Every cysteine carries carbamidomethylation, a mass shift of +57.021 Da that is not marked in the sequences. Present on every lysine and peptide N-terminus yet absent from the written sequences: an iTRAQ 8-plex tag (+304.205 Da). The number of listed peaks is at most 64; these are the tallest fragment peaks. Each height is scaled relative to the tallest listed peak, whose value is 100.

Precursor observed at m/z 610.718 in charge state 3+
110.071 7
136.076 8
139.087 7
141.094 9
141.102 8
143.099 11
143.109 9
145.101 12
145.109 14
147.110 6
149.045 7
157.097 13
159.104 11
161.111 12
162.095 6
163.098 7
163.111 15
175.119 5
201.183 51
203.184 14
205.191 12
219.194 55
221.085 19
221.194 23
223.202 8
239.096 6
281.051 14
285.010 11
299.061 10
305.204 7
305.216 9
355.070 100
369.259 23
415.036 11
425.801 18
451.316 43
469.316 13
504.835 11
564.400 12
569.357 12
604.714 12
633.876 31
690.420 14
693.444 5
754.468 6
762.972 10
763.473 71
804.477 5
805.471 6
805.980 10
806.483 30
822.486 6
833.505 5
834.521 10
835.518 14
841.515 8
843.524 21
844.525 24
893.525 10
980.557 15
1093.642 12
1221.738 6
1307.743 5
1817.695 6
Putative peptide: KLSAEEIK (prob. 0.99)
Formula: C61[13C]21H144N19[15N]3O23 | Share of listed intensity explained: 26% | Backbone bonds with an ion: 7 of 7 | Residues whose order the peaks leave open: none
Peaks accounted for:
451.316	y1+
564.400	y2+
693.444	y3+
822.486	y4+
893.525	y5+
980.557	y6+
1093.642	y7+
369.259	b1++
425.801	b2++
469.316	b3++
504.835	b4++
569.357	b5++
633.876	b6++
690.420	b7++
804.477	y4-H2O+
604.714	parent-H2O+++
305.216	tag ion

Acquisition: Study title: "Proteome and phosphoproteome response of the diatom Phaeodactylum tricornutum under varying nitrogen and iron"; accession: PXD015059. The sample was obtained from Phaeodactylum tricornutum. Sample details: material: cells; fraction: fraction 2. Acquisition instrument: LTQ Orbitrap Velos.